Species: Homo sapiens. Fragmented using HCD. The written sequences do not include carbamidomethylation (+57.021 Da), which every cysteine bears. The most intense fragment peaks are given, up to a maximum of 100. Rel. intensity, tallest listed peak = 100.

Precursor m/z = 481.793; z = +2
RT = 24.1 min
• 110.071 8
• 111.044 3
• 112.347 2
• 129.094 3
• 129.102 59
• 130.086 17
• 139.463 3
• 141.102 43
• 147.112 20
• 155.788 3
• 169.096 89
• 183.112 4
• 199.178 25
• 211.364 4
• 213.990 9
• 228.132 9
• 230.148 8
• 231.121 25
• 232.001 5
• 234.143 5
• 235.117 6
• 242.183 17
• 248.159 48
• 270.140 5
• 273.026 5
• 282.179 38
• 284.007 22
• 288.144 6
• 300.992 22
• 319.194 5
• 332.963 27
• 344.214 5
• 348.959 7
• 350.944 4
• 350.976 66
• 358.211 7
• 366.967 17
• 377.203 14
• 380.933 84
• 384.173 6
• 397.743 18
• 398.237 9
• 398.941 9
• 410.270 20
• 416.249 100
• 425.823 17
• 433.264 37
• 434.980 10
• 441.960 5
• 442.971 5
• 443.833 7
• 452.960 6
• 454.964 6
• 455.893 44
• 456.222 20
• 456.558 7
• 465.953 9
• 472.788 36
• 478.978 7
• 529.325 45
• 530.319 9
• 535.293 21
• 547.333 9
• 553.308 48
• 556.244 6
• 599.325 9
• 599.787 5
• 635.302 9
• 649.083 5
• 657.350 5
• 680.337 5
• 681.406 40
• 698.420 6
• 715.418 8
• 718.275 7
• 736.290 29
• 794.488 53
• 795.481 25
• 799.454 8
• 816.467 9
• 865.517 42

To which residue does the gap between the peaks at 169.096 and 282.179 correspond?
With a residue mass of 113.084, leucine or isoleucine (L/I) matches the gap of 113.083.

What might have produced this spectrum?
PALKHPATK
Confidence: 99%

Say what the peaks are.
{"y1": 147.11, "y2": 248.16, "y3": 319.19, "y4": 416.25, "y5": 553.31, "y6": 681.41, "y7": 794.49, "y7^2": 397.74, "y8": 865.52, "y8^2": 433.26, "b2": 169.10, "b3": 282.18, "b4": 410.27, "b5": 547.33, "b7": 715.42, "b7^2": 358.21, "b8": 816.47, "y1-18": 129.10, "y1-17": 130.09, "y2-18": 230.15, "y4-18": 398.24, "y5-18": 535.29, "b5-18": 529.33, "b8-17": 799.45, "a2": 141.10, "p-18^2": 472.79, "int(HP)": 235.12, "int(LK)": 242.18, "imm H": 110.07}

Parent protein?
Interferon regulatory factor 2-binding protein 1 (IRF2BP1, Q8IU81), residues 70 to 78.

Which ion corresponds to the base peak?
For m/z 416.249, the assignment is y4: the last 4 residues (PATK), charge 1+.